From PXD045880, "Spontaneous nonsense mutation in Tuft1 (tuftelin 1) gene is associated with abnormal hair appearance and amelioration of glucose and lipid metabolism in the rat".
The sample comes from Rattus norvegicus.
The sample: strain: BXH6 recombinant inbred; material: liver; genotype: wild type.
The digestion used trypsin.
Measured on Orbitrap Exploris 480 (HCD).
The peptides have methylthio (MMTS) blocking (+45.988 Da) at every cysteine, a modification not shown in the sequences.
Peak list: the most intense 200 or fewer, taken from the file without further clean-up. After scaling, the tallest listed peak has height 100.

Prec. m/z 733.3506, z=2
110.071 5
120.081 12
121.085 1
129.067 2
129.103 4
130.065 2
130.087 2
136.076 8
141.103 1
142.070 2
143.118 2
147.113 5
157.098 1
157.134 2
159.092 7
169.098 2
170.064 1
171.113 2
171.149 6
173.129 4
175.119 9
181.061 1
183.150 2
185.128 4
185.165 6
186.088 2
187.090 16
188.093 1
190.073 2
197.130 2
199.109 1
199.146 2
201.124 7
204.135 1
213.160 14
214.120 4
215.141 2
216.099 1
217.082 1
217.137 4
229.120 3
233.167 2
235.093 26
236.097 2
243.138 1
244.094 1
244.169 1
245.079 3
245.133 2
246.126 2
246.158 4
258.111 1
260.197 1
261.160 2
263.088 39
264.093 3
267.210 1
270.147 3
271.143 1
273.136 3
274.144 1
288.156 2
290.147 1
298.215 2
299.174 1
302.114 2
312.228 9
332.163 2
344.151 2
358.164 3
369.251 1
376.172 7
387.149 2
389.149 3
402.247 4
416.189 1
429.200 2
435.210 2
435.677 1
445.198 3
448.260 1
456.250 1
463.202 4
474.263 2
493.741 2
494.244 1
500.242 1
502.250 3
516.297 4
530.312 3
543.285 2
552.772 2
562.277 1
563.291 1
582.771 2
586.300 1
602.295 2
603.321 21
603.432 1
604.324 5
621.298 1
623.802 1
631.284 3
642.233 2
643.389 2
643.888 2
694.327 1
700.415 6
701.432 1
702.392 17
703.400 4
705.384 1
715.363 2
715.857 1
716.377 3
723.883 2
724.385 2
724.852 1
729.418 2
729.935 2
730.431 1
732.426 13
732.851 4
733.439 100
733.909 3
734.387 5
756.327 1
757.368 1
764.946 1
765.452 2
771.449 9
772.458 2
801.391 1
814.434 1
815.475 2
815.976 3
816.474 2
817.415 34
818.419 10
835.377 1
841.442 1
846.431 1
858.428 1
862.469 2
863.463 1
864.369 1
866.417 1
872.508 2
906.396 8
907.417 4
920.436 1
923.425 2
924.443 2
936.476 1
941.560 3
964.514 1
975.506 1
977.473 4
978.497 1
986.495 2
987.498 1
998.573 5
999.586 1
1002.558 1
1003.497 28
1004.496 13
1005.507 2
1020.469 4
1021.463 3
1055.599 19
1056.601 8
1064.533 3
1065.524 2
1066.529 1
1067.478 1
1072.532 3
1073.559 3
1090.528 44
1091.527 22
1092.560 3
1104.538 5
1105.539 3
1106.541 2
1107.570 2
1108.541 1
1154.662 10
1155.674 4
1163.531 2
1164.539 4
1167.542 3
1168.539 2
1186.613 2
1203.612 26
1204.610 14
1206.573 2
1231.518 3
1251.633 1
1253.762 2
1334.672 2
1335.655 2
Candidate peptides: {"MMLSWDVSNGVAR": "99%"}
Modifications: none | Error: +0.9 ppm | Bonds covered: 9 of 12 | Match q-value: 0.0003 | Taxon: Rattus norvegicus | Observed mass: 1464.687 Da
Fragment annotation: internal GV-CO = 129.103; internal VA-CO = 143.118; internal GV = 157.098; immonium W = 159.092; internal VA = 171.113; internal LS-CO = 173.129; y1+ = 175.119; internal LS = 201.124; internal ML-CO = 217.137; a2+ = 235.093; a2+ isotope = 236.097; b2-H2O+ = 245.079; internal ML = 245.133; y2+ = 246.158; b2+ = 263.088; b2+ isotope = 264.093; internal NGV = 271.143; internal WD = 302.114; internal MLS = 332.163; b3-H2O+ = 358.164; b3+ = 376.172; internal SWD = 389.149; y4+ = 402.247; a4+ = 435.210; b4-H2O+ = 445.198; b4+ = 463.202; y9-NH3++ = 493.741; y9-NH3++ isotope = 494.244; y9++ = 502.250; y6-NH3+ = 586.300; y6+ = 603.321; y6+ isotope = 604.324; y7+ = 702.392; y7+ isotope = 703.400; y8+ = 817.415; y8+ isotope = 818.419; y9+ = 1003.497; y9+ isotope = 1004.496; y9+ 2nd isotope = 1005.507; y10+ = 1090.528; y10+ isotope = 1091.527; y11+ = 1203.612; y11+ isotope = 1204.610
Another precursor seems to contribute: VLVVGGGIAGLGAVQR (2+), giving b2+ = 213.160; b3+ = 312.228; y6+ = 643.389; y7+ = 700.415; y8+ = 771.449; y10+ = 941.560; y11+ = 998.573; y12+ = 1055.599; y13+ = 1154.662